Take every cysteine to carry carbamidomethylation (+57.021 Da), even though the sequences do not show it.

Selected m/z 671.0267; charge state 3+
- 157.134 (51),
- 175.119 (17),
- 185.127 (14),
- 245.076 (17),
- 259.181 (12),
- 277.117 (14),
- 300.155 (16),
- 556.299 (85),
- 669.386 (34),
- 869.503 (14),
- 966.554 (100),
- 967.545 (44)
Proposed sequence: ALDEFEVAGLPTVIPFHR, strong
Chemical formula: C94H143N23O26
Calculated mass: 2010.0575 Da
Bond coverage: 7 of 17
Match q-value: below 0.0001
Precursor neutral mass: 2010.058 Da
Order not shown by the fragments: A1-L2, E4-L10, T12-V13, P15-H17
Marked peaks: {"175.12": "y(1) +R", "556.30": "y(4) +PFH", "669.39": "y(5) +I", "869.50": "y(7) +TV", "966.55": "y(8) +P", "185.13": "b(2) +AL", "300.16": "b(3) +D", "157.13": "a(2)", "245.08": "internal-DE", "277.12": "internal-EF"}

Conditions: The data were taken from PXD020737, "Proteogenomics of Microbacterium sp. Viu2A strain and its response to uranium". organism=Microbacterium sp. Recorded for this sample: strain: Viu2A. Digest: trypsin. Acquisition was done on Q Exactive HF.